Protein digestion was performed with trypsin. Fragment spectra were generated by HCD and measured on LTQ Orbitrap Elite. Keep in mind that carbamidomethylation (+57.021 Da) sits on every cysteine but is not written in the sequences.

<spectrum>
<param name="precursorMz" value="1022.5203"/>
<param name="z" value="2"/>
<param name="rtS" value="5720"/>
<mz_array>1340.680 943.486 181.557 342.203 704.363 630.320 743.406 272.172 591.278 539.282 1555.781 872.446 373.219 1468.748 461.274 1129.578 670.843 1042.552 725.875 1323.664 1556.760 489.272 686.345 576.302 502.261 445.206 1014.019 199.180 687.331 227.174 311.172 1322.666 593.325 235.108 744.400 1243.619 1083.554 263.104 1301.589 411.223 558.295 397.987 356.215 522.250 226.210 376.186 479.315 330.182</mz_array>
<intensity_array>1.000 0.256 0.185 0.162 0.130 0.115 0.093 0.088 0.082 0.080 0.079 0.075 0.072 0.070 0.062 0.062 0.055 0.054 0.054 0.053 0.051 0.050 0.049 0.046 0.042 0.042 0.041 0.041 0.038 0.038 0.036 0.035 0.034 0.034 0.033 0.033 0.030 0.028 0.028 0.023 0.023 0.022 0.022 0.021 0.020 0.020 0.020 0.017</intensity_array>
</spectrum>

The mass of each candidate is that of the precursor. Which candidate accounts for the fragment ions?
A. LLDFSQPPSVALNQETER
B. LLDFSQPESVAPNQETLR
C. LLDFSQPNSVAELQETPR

Option C, LLDFSQPNSVAELQETPR.

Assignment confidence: 0.99
Fragment annotation:
1340.68: y12
943.49: y8
342.20: b3
704.36: b6
630.32: y5
743.41: y6
272.17: y2
1555.78: y14
872.45: y7
373.22: y3
1468.75: y13
461.27: a4
1129.58: y10
670.84: y12++
1042.55: y9
725.88: y13-H2O++
1323.66: y12-NH3
489.27: b4
686.35: b6-H2O
576.30: b5
502.26: y4
199.18: a2
687.33: b6-NH3
227.17: b2
1322.67: y12-H2O
235.11: internal FS
1243.62: y11
1083.55: b10-H2O
263.10: internal DF
558.30: b5-H2O
376.19: internal LDF